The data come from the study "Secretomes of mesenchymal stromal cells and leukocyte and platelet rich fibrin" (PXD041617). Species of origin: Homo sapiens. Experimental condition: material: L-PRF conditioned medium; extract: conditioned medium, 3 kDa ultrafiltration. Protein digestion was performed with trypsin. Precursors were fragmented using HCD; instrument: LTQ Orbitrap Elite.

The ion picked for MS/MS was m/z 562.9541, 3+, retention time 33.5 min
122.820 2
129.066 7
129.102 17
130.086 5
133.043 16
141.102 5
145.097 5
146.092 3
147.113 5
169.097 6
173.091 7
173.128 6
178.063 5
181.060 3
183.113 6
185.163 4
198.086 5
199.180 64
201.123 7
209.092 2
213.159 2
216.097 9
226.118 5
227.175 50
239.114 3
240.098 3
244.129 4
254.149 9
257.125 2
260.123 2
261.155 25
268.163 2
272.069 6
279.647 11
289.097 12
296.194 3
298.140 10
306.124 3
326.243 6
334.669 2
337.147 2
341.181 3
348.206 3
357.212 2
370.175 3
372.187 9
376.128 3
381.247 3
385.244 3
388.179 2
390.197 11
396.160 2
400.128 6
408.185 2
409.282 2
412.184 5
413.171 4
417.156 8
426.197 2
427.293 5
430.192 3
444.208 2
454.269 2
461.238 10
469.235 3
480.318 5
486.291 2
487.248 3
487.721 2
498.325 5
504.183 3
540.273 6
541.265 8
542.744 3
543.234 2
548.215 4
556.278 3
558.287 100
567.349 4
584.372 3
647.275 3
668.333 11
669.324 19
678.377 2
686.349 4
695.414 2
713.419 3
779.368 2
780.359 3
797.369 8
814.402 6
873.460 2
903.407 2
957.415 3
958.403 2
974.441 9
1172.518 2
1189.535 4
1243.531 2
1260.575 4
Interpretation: LLVTASQC[Carbamidomethyl]QQPAENK
Confidence: 99%
Calculated mass: 1685.8407 Da | Precursor mass error: -0.1 ppm | Intensity explained: 83% | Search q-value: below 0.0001 | Order not fixed by the main ion series: S6-Q7
Annotated peaks: {"y1-18": 129.102, "y1-17": 130.086, "imm. C(cam)": 133.043, "internal PA-28": 141.102, "internal TA-28": 145.097, "y1": 147.113, "internal PA": 169.097, "internal TA": 173.091, "internal VT-28": 173.128, "internal VT-18": 183.113, "internal LV-28": 185.163, "internal SQ-18": 198.086, "a2": 199.180, "internal VT": 201.123, "internal LV": 213.159, "internal SQ": 216.097, "internal QP": 226.118, "b2": 227.175, "y2-17": 244.129, "internal QQ": 257.125, "internal TAS": 260.123, "y2": 261.155, "y5^2+": 279.647, "internal QC[Carbamidomethyl]": 289.097, "internal PAE": 298.140, "b3": 326.243, "y6-18^2+": 334.669, "y3-18": 372.187, "internal SQC[Carbamidomethyl]": 376.128, "internal LVTA": 385.244, "internal TASQ": 388.179, "y3": 390.197, "b4-18": 409.282, "internal PAEN": 412.184, "internal QC[Carbamidomethyl]Q": 417.156, "internal QPAE": 426.197, "b4": 427.293, "y4-17": 444.208, "y4": 461.238, "b5-18": 480.318, "y8^2+": 487.721, "b5": 498.325, "y5-18": 540.273, "y5-17": 541.265, "y9-18^2+": 542.744, "y9-17^2+": 543.234, "y5": 558.287, "b6-18": 567.349, "y6-18": 668.333, "y6-17": 669.324, "y6": 686.349, "b7-18": 695.414, "b7": 713.419, "y7-17": 797.369, "y7": 814.402, "b8": 873.460, "y8-17": 957.415, "y8": 974.441, "y10-17": 1172.518, "y10": 1189.535, "y11-17": 1243.531, "y11": 1260.575}